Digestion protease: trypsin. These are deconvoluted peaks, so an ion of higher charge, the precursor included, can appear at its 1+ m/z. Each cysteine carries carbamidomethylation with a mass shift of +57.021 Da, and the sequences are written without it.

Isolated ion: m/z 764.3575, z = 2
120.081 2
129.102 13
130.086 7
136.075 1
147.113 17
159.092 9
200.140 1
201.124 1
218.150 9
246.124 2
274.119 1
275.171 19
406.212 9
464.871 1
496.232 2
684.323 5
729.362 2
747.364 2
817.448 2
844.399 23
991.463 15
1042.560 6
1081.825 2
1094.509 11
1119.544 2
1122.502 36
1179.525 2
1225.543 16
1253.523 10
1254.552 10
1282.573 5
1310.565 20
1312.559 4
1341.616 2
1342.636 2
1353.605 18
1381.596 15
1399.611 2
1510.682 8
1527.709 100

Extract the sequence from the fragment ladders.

Converting the precursor at m/z 764.3575 (2+) to neutral mass gives 1526.700 Da.

The y series goes from the C-terminus, and its starting value is water plus a proton (19.018):
y1 147.113: +128.095 = K
y2 218.150: +71.037 = A
y3 275.171: +57.021 = G
y4 406.212: +131.041 = M
y6 684.323: +278.111 = a gap that could be F + M
y(n) 1341.616: +657.293 = residues left unassigned
What is left from the last y ion to MH+: 186.09 = W

Stepping through the b ions from the N-terminus, beginning from a proton (1.007):
b2 274.119: +273.112 = a gap that could be C(+57.02) + L/I, or S + W
b(n) 729.362: +455.243 = residues left unassigned
b(n) 844.399: +115.037 = D
b(n) 991.463: +147.064 = F
b(n) 1122.502: +131.039 = M
b(n) 1253.523: +131.021 = M
b(n) 1381.596: +128.073 = a gap that could be Q, or A + G
Last b -> MH+ - H2O (whole peptide): 128.10 = K

Between the cleavages of b 274.119 and y 1341.616, by the precursor mass: 87.02 = S

These singly charged ions give only part of the sequence: WS[gap 455.243]DFMMGAK.

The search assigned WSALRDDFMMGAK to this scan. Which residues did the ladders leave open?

455.243 = ALRD (calculated 455.249)
Total: 1526.701 Da calculated, 1526.700 Da from the precursor.

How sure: 99%
Fragment matches: 147.11 = y1 +K | 218.15 = y2 +A | 275.17 = y3 +G | 406.21 = y4 +M | 684.32 = y6 +FM | 1341.62 = y12 | 274.12 = b2 +WS | 729.36 = b6 | 844.40 = b7 +D | 991.46 = b8 +F | 496.23 = b8(2+) | 1122.50 = b9 +M | 1253.52 = b10 +M | 1310.57 = b11 +G | 1381.60 = b12 +A | 129.10 = y1-18 | 130.09 = y1-17 | 200.14 = y2-18 | 201.12 = y2-17 | 246.12 = a2 | 1094.51 = a9 | 1225.54 = a10 | 1282.57 = a11 | 1353.61 = a12 | 1527.71 = p | 120.08 = F immonium | 159.09 = W immonium